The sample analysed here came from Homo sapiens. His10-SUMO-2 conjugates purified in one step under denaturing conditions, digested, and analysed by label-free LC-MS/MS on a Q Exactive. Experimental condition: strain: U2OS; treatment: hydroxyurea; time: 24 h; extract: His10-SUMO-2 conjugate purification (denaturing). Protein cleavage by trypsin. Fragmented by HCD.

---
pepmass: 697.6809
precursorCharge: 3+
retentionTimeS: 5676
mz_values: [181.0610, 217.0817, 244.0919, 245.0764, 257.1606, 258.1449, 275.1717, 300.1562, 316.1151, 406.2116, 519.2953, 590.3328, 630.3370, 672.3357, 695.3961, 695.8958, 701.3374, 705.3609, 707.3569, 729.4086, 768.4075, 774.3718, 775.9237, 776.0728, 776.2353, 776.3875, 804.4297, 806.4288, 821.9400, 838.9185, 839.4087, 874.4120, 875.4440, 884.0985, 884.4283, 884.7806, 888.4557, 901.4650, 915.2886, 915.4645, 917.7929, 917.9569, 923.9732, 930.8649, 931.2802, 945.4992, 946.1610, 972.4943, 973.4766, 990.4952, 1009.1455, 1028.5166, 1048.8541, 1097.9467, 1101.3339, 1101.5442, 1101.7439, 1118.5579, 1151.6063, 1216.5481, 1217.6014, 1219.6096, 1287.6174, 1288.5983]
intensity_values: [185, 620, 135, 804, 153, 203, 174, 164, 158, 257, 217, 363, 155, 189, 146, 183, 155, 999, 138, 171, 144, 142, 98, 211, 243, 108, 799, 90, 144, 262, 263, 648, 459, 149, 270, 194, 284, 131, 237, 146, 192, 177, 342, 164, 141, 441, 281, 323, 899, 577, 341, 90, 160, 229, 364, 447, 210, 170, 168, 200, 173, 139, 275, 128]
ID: DEATVRMAVQDAVDALMQK (very high)
Mods: none | Explained intensity: 57% | Protein: Ran GTPase-activating protein 1 (RANGAP1, P46060) | Residues: 482-500 | Protein's organism: Homo sapiens | Residues whose order the peaks leave open: D1-E2, T4-R6, M7-A8, Q18-K19
Explained peaks:
m/z 275.1717: y2
m/z 406.2116: y3
m/z 519.2953: y4
m/z 590.3328: y5
m/z 705.3609: y6
m/z 804.4297: y7
m/z 990.4952: y9
m/z 1118.5579: y10
m/z 1217.6014: y11
m/z 888.4557: y16 2+
m/z 923.9732: y17 2+
m/z 245.0764: b2
m/z 316.1151: b3
m/z 672.3357: b6
m/z 874.4120: b8
m/z 973.4766: b9
m/z 1101.5442: b10
m/z 1216.5481: b11
m/z 1287.6174: b12
m/z 257.1606: y2-H2O
m/z 258.1449: y2-NH3
m/z 972.4943: y9-H2O
m/z 701.3374: y13-H2O 2+
m/z 915.4645: y17-NH3 2+
m/z 217.0817: a2
m/z 244.0919: internal-QD
m/z 300.1562: internal-DAL